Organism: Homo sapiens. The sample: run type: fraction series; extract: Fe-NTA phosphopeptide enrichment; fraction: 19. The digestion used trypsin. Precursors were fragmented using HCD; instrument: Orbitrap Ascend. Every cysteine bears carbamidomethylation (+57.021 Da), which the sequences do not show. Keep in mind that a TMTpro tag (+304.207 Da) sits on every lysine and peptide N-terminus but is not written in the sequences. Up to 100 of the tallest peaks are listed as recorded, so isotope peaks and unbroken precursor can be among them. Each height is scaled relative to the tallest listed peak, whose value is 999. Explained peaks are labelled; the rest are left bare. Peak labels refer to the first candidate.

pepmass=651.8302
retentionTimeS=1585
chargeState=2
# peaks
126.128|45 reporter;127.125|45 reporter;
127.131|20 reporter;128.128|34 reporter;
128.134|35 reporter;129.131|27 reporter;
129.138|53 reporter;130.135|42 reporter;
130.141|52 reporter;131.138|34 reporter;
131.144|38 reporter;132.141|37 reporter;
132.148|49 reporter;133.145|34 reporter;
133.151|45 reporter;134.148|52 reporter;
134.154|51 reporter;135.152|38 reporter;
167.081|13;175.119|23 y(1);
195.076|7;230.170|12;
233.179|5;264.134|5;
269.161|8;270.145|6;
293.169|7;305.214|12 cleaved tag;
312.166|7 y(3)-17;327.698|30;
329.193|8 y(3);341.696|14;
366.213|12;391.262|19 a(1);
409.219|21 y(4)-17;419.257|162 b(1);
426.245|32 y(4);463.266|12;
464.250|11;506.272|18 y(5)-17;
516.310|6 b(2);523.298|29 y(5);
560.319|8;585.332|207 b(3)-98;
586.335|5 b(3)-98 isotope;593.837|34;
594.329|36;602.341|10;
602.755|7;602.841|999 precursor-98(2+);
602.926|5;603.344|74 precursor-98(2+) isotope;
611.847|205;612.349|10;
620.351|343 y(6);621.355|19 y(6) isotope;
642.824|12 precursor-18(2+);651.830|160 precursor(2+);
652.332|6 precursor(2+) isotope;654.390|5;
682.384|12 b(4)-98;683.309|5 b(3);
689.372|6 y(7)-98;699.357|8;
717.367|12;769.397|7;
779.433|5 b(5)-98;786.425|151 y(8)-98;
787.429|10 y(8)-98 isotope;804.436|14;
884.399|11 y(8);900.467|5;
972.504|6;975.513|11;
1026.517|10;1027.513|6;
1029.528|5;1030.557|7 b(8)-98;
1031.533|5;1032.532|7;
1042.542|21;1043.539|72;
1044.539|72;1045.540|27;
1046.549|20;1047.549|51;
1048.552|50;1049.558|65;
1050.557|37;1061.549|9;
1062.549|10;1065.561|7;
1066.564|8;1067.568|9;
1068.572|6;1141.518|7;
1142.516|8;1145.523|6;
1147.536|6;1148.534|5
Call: NPS[Phospho]PPPPGR (very high)
PTMs: phosphorylation on S3; Elemental formula: C48[13C]7H89N14[15N]2O18P; Precursor error: +0.3 ppm; Bonds covered: 7 of 8; From protein: Protein SAAL1 (SAAL1, Q96ER3); Observed mass: 1301.646 Da; Residues whose order the peaks leave open: P7-G8